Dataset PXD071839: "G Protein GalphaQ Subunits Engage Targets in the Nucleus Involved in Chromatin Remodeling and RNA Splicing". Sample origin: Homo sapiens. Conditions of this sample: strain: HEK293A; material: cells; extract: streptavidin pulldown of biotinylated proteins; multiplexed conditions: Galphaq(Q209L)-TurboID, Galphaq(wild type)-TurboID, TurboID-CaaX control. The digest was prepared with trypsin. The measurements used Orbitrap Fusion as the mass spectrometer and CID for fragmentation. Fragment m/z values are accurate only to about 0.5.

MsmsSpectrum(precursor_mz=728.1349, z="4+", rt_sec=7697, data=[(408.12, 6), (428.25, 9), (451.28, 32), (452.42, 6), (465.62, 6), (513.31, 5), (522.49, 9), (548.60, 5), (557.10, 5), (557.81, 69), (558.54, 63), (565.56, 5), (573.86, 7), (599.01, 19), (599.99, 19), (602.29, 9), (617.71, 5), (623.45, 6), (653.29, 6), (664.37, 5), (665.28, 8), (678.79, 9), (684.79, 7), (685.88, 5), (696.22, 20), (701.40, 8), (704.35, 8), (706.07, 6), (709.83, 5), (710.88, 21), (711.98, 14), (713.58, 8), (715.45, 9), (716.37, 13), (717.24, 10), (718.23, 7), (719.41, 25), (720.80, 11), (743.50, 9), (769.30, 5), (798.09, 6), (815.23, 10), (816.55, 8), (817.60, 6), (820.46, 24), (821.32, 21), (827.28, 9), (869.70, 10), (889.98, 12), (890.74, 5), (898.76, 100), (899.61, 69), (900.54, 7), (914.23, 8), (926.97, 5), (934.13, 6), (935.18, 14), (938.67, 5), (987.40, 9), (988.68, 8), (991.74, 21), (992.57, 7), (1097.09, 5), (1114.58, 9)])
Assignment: (+304.21)-APEVNLN(+0.98)APDVDVHGPDWNLK(+304.21)
How sure: 45%
Competing matches: (+304.21)-APEVN(+0.98)LNAPDVDVHGPDWNLK(+304.21) (prob. 25%); something unlisted (prob. 30%)
Same sequence; the site is what is uncertain.
Measured neutral mass: 2908.510 Da
Annotation (best match): 451.28 is y1, 452.42 is y1 13C, 557.81 is b8^2+, 602.29 is b3, 701.40 is b4, 713.58 is b11^2+, 820.46 is b13^2+, 898.76 is y13^2+, 934.13 is y14^2+, 991.74 is y15^2+, 1114.58 is b8